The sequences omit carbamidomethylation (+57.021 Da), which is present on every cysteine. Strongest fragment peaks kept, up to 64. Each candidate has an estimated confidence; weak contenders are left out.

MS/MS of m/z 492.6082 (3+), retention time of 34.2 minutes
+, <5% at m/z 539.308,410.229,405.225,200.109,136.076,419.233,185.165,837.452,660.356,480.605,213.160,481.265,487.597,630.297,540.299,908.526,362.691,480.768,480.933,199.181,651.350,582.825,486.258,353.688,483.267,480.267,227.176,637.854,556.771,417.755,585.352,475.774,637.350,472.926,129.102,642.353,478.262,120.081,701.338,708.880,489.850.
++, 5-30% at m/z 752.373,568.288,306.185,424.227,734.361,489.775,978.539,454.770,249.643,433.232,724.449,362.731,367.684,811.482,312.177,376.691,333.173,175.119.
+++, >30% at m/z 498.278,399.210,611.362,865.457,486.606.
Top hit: RFTYPSLLVSHR (confidence 99%)
PTMs: none; Molecular formula: C68H106N20O17; Theoretical neutral mass: 1474.8045 Da; Precursor error: -1.2 ppm; Intensity explained: 93%; Precursor neutral mass: 1474.803 Da
Fragment assignments:
mz,ion
120.081,imm F
136.076,imm Y
175.119,y1
185.165,int LV-CO
199.181,int LL-CO
200.109,y3^2
213.160,int LV
227.176,int LL
249.643,y4^2
306.185,y5^2
312.177,y2
333.173,b5^2
367.684,b6-H2O^2
376.691,b6^2
399.210,y3
405.225,b3
424.227,b7-H2O^2
433.232,b7^2
454.770,y8^2
480.267,y4-H2O
480.768,b8-H2O^2
481.265,b8-NH3^2
486.606,parent-H2O^3
489.775,b8^2
498.278,y4
539.308,b9^2
568.288,b4
582.825,b10^2
611.362,y5
642.353,b11-H2O^2
651.350,b11^2
660.356,y11^2
724.449,y6
734.361,b6-H2O
752.373,b6
811.482,y7
865.457,b7
908.526,y8
978.539,b8

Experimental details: Sample conditions: run type: standard. These are HCD spectra. Source: synthetic peptides.